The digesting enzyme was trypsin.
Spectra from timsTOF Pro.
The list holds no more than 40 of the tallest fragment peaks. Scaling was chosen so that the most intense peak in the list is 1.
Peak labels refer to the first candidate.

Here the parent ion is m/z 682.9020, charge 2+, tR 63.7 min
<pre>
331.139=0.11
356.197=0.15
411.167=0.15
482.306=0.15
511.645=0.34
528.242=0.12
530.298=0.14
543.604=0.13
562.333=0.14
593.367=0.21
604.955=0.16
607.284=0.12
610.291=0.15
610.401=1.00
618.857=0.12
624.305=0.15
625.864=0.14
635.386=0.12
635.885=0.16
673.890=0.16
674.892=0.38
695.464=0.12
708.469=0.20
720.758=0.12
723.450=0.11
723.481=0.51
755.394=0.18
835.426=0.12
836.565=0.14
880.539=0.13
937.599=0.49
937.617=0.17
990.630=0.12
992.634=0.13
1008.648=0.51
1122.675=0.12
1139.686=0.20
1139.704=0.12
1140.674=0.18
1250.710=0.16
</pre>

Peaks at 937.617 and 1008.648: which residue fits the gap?
The peaks are 71.031 apart, matching alanine (A) with residue mass 71.037.

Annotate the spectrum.
| m/z | ion |
|---|---|
| 610.401 | y5 |
| 723.481 | y6 |
| 836.565 | y7 |
| 937.617 | y8 |
| 1008.648 | y9 |
| 1139.704 | y10 |
| 593.367 | y5-NH3 |
| 990.630 | y9-H2O |
| 1122.675 | y10-NH3 |
| 1250.710 | y11-NH3 |
| 625.864 | y11-NH3(2+) |
| 411.167 | b4-NH3 |
| 624.305 | b6-H2O |
| 835.426 | b8-NH3 |
| 673.890 | p-H2O(2+) |
| 331.139 | internal QMA |

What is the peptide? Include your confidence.
PQMATLLPLRPK
Confidence in the match: confident
Competing matches: nothing close